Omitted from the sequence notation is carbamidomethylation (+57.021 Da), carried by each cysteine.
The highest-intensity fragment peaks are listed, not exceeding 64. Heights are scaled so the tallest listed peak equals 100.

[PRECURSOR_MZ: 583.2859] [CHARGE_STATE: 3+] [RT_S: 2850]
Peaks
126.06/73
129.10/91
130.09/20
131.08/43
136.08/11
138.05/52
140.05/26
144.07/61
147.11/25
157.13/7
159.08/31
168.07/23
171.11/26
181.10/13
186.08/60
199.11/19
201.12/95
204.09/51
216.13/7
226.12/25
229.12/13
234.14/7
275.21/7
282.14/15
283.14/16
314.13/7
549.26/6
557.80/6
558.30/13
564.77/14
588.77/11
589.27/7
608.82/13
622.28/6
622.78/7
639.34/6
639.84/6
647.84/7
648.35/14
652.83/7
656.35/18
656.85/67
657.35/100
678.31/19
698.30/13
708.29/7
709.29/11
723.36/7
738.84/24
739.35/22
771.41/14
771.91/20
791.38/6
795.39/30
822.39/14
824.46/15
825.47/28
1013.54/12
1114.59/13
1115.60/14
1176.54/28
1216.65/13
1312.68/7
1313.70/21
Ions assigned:
147.11  y1+ +K
234.14  y2+ +S
549.26  y5+ +NSN
678.31  y6+ +E
791.38  y7+ +L
1176.54  y11+
588.77  y11++
652.83  y12++ +K
738.84  y14++ +GD
795.39  y15++ +I
159.08  b2+ +SA
129.10  y1-H2O+
130.09  y1-NH3+
216.13  y2-H2O+
822.39  y16-NH3++
131.08  a2+
Ranked matches: {"SAIGDKPNSSLENSNSK": 0.99}
Modifications: none; Molecular formula: C70H118N22O30; Error: -1.5 ppm; Cleavages seen: 9 of 16; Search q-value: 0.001; Measured neutral mass: 1746.836 Da

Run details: The sample was prepared from Nematostella vectensis. Protein cleavage by trypsin. These are HCD spectra acquired on Q Exactive.